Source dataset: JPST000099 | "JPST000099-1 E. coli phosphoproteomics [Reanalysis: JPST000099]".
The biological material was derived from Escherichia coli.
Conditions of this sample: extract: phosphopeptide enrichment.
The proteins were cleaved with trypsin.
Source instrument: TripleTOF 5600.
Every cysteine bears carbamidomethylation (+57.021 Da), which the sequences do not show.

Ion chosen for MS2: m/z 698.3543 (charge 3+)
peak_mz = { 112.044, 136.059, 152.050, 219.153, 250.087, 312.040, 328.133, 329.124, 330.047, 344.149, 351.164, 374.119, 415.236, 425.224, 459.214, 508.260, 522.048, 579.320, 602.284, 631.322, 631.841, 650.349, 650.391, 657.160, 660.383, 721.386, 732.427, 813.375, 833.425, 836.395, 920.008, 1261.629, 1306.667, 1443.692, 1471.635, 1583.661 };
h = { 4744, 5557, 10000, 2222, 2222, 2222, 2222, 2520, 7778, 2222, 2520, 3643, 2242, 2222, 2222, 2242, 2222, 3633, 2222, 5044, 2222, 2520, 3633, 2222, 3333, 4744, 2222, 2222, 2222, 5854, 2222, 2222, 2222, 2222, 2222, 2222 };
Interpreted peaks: 508.26 = y(3), 650.35 = y(5), 721.39 = y(6), 836.40 = y(7), 1261.63 = y(12), 631.32 = y(12)(2+), 1443.69 = b(14), 219.15 = a(2), 374.12 = int. DEE
Leading candidate: FVDEEVLPGTGLDAAAFWR
Certainty: 0.90
Formula: C97H141N23O29 | Monoisotopic mass: 2092.0266 Da | Mass error: +6.9 ppm | Matched intensity: 27% | Cleavages seen: 5 of 18 | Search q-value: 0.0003 | Source protein: Malate synthase G (glcB, P37330) | Position in protein: 19-37 | Organism: Escherichia coli | Measured neutral mass: 2092.041 Da | Stretches of unproven order: F1-L7, P8-L12, F17-R19